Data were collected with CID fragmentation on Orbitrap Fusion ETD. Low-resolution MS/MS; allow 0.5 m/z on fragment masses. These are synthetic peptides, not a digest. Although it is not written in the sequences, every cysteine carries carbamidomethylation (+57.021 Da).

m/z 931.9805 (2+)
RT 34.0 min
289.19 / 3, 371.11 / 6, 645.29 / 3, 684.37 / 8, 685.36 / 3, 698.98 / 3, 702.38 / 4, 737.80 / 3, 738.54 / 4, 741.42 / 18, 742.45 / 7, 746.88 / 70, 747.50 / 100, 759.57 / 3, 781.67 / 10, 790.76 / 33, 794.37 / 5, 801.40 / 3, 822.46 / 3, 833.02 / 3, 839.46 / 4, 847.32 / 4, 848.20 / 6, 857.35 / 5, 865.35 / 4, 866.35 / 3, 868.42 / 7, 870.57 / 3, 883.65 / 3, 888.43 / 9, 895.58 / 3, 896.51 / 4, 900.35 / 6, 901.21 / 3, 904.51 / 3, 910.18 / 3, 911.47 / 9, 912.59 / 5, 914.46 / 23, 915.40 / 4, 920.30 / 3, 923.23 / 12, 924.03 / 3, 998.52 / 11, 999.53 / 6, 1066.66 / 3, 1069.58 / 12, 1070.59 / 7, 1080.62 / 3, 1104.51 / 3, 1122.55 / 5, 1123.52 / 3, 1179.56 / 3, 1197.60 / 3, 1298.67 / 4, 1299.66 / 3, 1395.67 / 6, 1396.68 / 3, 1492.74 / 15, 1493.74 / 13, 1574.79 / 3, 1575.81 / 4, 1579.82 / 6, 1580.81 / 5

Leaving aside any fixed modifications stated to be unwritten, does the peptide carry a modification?
No.

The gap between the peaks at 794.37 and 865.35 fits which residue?
A residue mass of 71.04, that of alanine (A), matches the observed gap of 70.98.

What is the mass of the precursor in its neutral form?
1861.946 Da, calculated as (m/z − 1.00728) × 2.

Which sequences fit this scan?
{"PWSPPTQASGLGPQAVGGR": "99%"}

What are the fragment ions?
746.88 y16^2+, 790.76 y17^2+, 741.42 y8, 1492.74 y16, 1493.74 y16 13C, 923.23 prec-H2O^2+, 1069.58 y12, 998.52 y11, 781.67 y17-H2O^2+, 911.47 y10, 684.37 y7, 1070.59 y12 13C, 742.45 y8 13C, 999.53 y11 13C, 1579.82 y17, 1395.67 y15, 371.11 b3, 1580.81 y17 13C, 794.37 b7, 912.59 y10 13C, 1122.55 b11, 865.35 b8, 847.32 b8-H2O, 1575.81 b16 13C, 1298.67 y14, 1396.68 y15 13C, 1574.79 b16, 1123.52 b11 13C, 289.19 y3, 685.36 y7 13C, 1197.60 y13, 1104.51 b11-H2O, 1299.66 y14 13C